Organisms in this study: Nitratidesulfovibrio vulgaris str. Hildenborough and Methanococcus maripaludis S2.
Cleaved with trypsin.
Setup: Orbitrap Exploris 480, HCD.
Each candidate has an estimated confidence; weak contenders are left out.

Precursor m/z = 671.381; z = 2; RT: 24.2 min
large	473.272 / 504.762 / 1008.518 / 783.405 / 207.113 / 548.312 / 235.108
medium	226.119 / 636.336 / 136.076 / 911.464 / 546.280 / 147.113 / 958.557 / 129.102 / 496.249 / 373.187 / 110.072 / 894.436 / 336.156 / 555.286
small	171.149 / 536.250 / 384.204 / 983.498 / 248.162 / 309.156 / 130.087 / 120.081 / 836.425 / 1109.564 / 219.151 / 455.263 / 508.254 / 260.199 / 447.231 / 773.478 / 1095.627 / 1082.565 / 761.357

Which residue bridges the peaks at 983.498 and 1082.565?
Gap: 99.067 | Match: valine (V) | Residue mass: 99.068

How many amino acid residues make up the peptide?
The peptide has 12 residues.

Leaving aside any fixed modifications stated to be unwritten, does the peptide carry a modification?
No reportable modification.

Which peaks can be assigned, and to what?
- Imm-H, 110.072
- Imm-F, 120.081
- y1-H2O, 129.102
- y1-NH3, 130.087
- y1, 147.113
- a2, 219.151
- y2, 260.199
- b3, 384.204
- y10²⁺, 548.312
- y7, 773.478
- y9, 958.557
- b9, 983.498
- b10, 1082.565
- y10, 1095.627

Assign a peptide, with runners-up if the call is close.
FVHNALTEAVIK
Confidence: very high, 99%
Further peaks fit a co-eluting peptide: AYTPQFYPGATK, 2+, precursor 672.33. Ions: b2 235.108, y2 248.162, b3 336.156, y5 473.272, y6 636.336, y7 783.405, y8 911.464, y9 1008.518, y10 1109.564